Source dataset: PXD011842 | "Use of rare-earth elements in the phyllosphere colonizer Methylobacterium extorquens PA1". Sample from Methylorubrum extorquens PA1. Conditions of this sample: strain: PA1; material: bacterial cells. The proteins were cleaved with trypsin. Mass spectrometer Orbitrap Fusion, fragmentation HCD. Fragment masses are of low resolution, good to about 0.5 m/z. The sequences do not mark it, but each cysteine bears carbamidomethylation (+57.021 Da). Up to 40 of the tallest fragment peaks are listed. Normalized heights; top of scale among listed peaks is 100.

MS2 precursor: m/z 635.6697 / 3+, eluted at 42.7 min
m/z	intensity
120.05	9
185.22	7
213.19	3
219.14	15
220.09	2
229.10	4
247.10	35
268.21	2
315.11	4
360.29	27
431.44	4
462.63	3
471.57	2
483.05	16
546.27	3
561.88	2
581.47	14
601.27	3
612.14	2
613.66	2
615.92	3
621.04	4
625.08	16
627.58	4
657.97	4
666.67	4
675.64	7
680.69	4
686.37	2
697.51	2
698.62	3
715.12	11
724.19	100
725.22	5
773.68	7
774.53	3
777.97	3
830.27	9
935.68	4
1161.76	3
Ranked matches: {"FVLVPTSPETHGHQSLR": "very high, 99%"}
PTMs: none; Monoisotopic mass: 1903.9904 Da; Mass error: -1.7 ppm; Bonds covered: 8 of 16; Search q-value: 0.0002; Order not shown by the fragments: F1-V2, P8-E9, T10-H11, G12-R17
Explained peaks:
m/z 120.05: F immonium
m/z 219.14: a2
m/z 229.10: b2-H2O
m/z 247.10: b2
m/z 360.29: b3
m/z 431.44: a4
m/z 483.05: y13+++
m/z 581.47: y10++
m/z 615.92: y11-H2O++
m/z 625.08: y11++
m/z 675.64: y12++
m/z 697.51: y6
m/z 715.12: y13-H2O++
m/z 724.19: y13++
m/z 773.68: y14++
m/z 830.27: y15++
m/z 935.68: y8
m/z 1161.76: y10